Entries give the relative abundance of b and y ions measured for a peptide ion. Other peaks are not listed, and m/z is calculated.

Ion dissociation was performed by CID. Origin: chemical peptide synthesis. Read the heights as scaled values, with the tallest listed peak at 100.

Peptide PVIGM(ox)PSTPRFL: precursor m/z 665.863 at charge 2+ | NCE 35
197.128=4 [b2] / 310.213=7 [b3] / 367.234=4 [b4] / 409.232=1 [y7^2+] / 482.750=3 [y8^2+]
514.269=20 [b5] / 526.781=5 [b10^2+] / 532.324=34 [y4] / 567.802=7 [y10^2+] / 600.316=8 [b11^2+]
611.322=2 [b6] / 617.337=2 [y11^2+] / 633.372=42 [y5] / 698.354=2 [b7] / 720.404=3 [y6]
799.402=10 [b8] / 817.457=100 [y7] / 964.492=9 [y8] / 1021.514=30 [y9] / 1134.598=26 [y10]

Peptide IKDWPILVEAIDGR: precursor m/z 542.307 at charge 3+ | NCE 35
175.119=2 [y1] / 230.629=4 [y4^2+] / 232.140=19 [y2] / 242.186=6 [b2] / 266.148=4 [y5^2+]
320.676=2 [b5^2+] / 330.669=10 [y6^2+] / 347.167=45 [y3] / 357.213=3 [b3] / 377.218=13 [b6^2+]
380.203=34 [y7^2+] / 433.760=34 [b7^2+] / 436.745=23 [y8^2+] / 460.251=86 [y4] / 483.295=91 [b8^2+]
493.287=9 [y9^2+] / 531.289=69 [y5] / 547.816=2 [b9^2+] / 583.334=100 [b10^2+] / 634.854=23 [y11^2+]
640.345=31 [b5] / 660.331=72 [y6] / 692.367=48 [y12^2+] / 697.390=29 [b12^2+] / 725.901=5 [b13^2+]
753.429=19 [b6] / 756.414=11 [y13^2+] / 759.400=21 [y7] / 866.513=26 [b7] / 872.484=29 [y8]
965.582=15 [b8] / 985.568=2 [y9] / 1094.625=3 [b9] / 1165.662=3 [b10]

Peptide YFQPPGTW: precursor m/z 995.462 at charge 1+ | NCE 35
460.219=5 [y4] / 536.250=1 [b4] / 557.272=100 [y5] / 685.330=6 [y6] / 690.325=2 [b6]
791.372=18 [b7]

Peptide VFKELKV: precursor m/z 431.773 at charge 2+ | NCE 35
246.181=10 [y2] / 247.144=31 [b2] / 309.186=16 [b5^2+] / 359.265=32 [y3] / 373.234=78 [b6^2+]
375.239=20 [b3] / 382.239=94 [y6^2+] / 488.308=19 [y4] / 504.282=23 [b4] / 616.403=100 [y5]
617.366=52 [b5] / 745.461=19 [b6] / 763.471=30 [y6]

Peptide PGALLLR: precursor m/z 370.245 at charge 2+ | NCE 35
155.081=29 [b2] / 175.119=13 [y1] / 226.119=32 [b3] / 257.689=1 [y4^2+] / 288.203=18 [y2]
293.208=2 [y5^2+] / 339.203=23 [b4] / 401.287=51 [y3] / 452.287=11 [b5] / 514.371=47 [y4]
565.371=5 [b6] / 585.408=59 [y5] / 642.430=100 [y6]

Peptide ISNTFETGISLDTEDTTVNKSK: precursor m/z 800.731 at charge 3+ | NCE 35
315.166=1 [b3] / 389.227=3 [y7^2+] / 416.214=6 [b4] / 446.740=1 [y8^2+] / 476.283=2 [y4]
511.262=1 [y9^2+] / 561.786=9 [y10^2+] / 563.282=6 [b5] / 575.351=2 [y5] / 619.299=3 [y11^2+]
675.841=6 [y12^2+] / 676.399=6 [y6] / 692.325=5 [b6] / 719.357=17 [y13^2+] / 775.899=13 [y14^2+]
777.446=12 [y7] / 793.373=2 [b7] / 804.410=2 [y15^2+] / 850.394=2 [b8] / 854.934=36 [y16^2+]
892.473=3 [y8] / 919.455=93 [y17^2+] / 963.478=4 [b9] / 992.989=100 [y18^2+] / 1021.516=4 [y9]
1043.513=43 [y19^2+] / 1050.510=3 [b10] / 1084.024=5 [b20^2+] / 1100.534=70 [y20^2+] / 1122.564=4 [y10]
1127.540=4 [b21^2+] / 1144.050=42 [y21^2+] / 1237.591=2 [y11]

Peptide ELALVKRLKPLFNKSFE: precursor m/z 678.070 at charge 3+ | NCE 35
243.134=4 [b2] / 295.129=8 [y2] / 314.171=4 [b3] / 382.161=4 [y3] / 405.763=8 [b7^2+]
427.255=3 [b4] / 462.305=4 [b8^2+] / 491.256=18 [y8^2+] / 510.256=5 [y4] / 526.324=100 [b5]
555.303=4 [y9^2+] / 574.879=5 [b10^2+] / 611.845=8 [y10^2+] / 624.299=28 [y5] / 631.421=11 [b11^2+]
654.419=10 [b6] / 689.896=4 [y11^2+] / 704.956=9 [b12^2+] / 753.943=34 [y12^2+] / 761.977=11 [b13^2+]
771.367=20 [y6] / 803.477=39 [y13^2+] / 810.520=6 [b7] / 826.025=39 [b14^2+] / 860.019=37 [y14^2+]
869.541=12 [b15^2+] / 884.451=6 [y7] / 895.538=60 [y15^2+] / 923.604=5 [b8] / 943.075=17 [b16^2+]
952.080=2 [y16^2+] / 981.504=65 [y8] / 1051.699=17 [b9] / 1109.599=1 [y9]

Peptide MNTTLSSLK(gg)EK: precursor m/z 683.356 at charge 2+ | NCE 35
246.091=9 [b2] / 276.155=6 [y2] / 347.138=9 [b3] / 359.708=1 [y5^2+] / 403.224=4 [y6^2+]
448.186=4 [b4] / 459.766=3 [y7^2+] / 510.290=2 [y8^2+] / 518.293=24 [y3] / 545.782=3 [b9^2+]
561.270=26 [b5] / 610.303=3 [b10^2+] / 617.836=13 [y10^2+] / 631.377=24 [y4] / 648.302=11 [b6]
718.409=39 [y5] / 735.334=2 [b7] / 805.441=100 [y6] / 848.418=5 [b8] / 918.525=37 [y7]
1019.573=28 [y8] / 1090.556=8 [b9] / 1120.621=20 [y9] / 1219.599=8 [b10] / 1234.664=2 [y10]

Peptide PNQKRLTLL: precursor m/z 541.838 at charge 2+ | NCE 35
212.103=11 [b2] / 245.186=6 [y2] / 312.682=2 [b5^2+] / 340.162=10 [b3] / 346.234=2 [y3]
369.224=4 [b6^2+] / 419.748=31 [b7^2+] / 436.290=7 [y7^2+] / 459.318=6 [y4] / 468.257=7 [b4]
476.290=100 [b8^2+] / 493.311=22 [y8^2+] / 615.419=14 [y5] / 624.358=5 [b5] / 737.442=8 [b6]
743.514=16 [y6] / 838.489=6 [b7] / 871.572=17 [y7] / 951.573=3 [b8] / 985.615=3 [y8]

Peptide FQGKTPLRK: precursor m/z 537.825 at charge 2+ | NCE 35
276.134=45 [b2] / 281.653=5 [b5^2+] / 333.156=10 [b3] / 371.750=8 [y6^2+] / 400.261=38 [y7^2+]
416.298=5 [y3] / 461.251=18 [b4] / 464.290=8 [y8^2+] / 464.772=52 [b8^2+] / 513.351=65 [y4]
562.298=20 [b5] / 614.398=77 [y5] / 659.351=5 [b6] / 742.493=15 [y6] / 799.515=100 [y7]
927.573=5 [y8] / 928.536=15 [b8]